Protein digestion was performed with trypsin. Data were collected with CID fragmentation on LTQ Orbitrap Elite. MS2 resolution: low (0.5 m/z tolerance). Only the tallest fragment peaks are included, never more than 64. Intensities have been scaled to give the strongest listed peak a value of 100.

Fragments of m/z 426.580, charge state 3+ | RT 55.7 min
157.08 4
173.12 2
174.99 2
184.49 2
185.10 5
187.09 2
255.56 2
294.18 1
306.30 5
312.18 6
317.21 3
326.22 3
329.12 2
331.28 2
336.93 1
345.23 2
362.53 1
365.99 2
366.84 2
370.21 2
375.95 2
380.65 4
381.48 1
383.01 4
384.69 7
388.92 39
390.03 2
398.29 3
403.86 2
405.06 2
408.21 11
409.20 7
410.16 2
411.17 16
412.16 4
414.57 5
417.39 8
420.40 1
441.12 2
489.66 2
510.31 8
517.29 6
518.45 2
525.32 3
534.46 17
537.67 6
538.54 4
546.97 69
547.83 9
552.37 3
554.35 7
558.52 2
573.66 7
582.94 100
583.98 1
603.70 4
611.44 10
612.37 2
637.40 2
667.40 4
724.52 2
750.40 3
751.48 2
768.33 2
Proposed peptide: LPDLDITVVHR
Reliability: high, 99%
PTMs: none | Elemental formula: C57H96N16O17 | Monoisotopic mass: 1276.7139 Da | Intensity explained: 53% | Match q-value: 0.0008 | Order taken from the database: L4-D5
Peak identities:
ion	m/z
y2	312.18
y3	411.17
y4	510.31
y5	611.44
y5^2+	306.30
y9^2+	534.46
y10^2+	582.94
y10^3+	388.92
b3	326.22
b5	554.35
b6	667.40
b7	768.33
b7^2+	384.69
b10^2+	552.37
b7-H2O	750.40
y3 13C	412.16
y5 13C	612.37
b7-H2O 13C	751.48